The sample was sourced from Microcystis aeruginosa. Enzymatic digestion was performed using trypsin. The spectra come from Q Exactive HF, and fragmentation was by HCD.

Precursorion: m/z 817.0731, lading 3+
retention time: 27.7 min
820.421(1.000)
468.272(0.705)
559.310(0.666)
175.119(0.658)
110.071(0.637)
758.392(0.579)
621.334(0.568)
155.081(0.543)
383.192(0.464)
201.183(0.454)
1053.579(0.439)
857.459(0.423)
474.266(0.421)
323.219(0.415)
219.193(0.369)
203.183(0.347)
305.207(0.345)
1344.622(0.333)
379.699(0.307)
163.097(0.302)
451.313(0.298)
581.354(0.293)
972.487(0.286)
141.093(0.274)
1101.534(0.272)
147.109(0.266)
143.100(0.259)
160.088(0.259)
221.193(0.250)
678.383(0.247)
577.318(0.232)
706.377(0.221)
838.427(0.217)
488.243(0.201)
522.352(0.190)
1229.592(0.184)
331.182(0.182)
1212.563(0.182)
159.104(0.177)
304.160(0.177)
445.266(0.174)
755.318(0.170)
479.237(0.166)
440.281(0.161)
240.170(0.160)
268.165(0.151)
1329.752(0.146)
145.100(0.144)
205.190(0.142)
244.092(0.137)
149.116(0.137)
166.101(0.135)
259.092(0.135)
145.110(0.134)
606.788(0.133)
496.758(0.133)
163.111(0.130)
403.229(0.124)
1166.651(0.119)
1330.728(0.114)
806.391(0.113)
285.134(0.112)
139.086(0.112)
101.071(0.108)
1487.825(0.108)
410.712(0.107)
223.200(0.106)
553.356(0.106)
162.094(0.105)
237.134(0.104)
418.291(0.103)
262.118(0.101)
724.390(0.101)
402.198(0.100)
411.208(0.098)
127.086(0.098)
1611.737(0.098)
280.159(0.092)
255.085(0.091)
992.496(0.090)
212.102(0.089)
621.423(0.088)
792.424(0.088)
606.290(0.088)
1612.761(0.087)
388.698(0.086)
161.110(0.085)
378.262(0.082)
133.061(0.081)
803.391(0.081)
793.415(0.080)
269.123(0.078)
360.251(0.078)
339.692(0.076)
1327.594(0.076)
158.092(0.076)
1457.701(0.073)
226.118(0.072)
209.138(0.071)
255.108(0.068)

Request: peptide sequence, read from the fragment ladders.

Given a precursor m/z of 817.0731 and a charge of 3+, the neutral mass equals 2448.197 Da.

Series: y; read from: C-terminus; start: water plus a proton (19.018):
y1 175.119: +156.101 = R
y2 304.160: +129.041 = E
y3 403.229: +99.069 = V
y4 474.266: +71.037 = A
y5 621.334: +147.068 = F
y6 758.392: +137.058 = H
y7 857.459: +99.067 = V
y8 972.487: +115.028 = D
y9 1101.534: +129.047 = E
y10 1229.592: +128.058 = Q
y11 1344.622: +115.030 = D
y12 1457.701: +113.079 = L/I
Gap between the last y ion and the whole peptide (MH+): 991.50 = a stretch of undetermined residues

Starting from a proton (1.007), the b series reads from the N-terminus:
b? 577.318: +576.311 = a stretch of undetermined residues
b? 724.390: +147.072 = F
b? 838.427: +114.037 = N
b? 992.496: +154.069 = a gap, perhaps G + P

Together the steps give [576.311]FN[154.069]LDQEDVHFAVER, with each open stretch written as its mass. I and L are not distinguished.

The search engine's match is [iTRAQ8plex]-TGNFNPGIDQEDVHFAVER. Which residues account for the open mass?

576.311 Da is [iTRAQ8plex]-TGN, whose residues add up to 576.317.
154.069 Da is PG, whose residues add up to 154.074.
The peptide's calculated mass is 2448.198 Da.

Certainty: 99%
Marked peaks: imm. Q (101.071); imm. H (110.071); int(PG-CO) (127.086); int(PG) (155.081); y(1)-NH3 (158.092); y(1) (175.119); int(VH-CO) (209.138); int(NP) (212.102); int(VH) (237.134); int(DQ) (244.092); int(NF) (262.118); int(PGI) (268.165); int(NPG) (269.123); int(HF) (285.134); y(2) (304.160); a(1) (378.262); y(6)(2+) (379.699); int(PGID) (383.192); y(3) (403.229); b(2)-H2O (445.266); y(4) (474.266); b(3)-H2O (559.310); b(3) (577.318); y(10)-H2O(2+) (606.290); y(10)-NH3(2+) (606.788); y(5) (621.334); b(4)-H2O (706.377); b(4) (724.390); y(6) (758.392); y(14)(2+) (806.391); b(5)-H2O (820.421); b(5) (838.427); y(7) (857.459); y(8) (972.487); b(7) (992.496); y(9) (1101.534); y(10)-NH3 (1212.563); y(10) (1229.592); y(11)-NH3 (1327.594); y(11) (1344.622); y(12) (1457.701)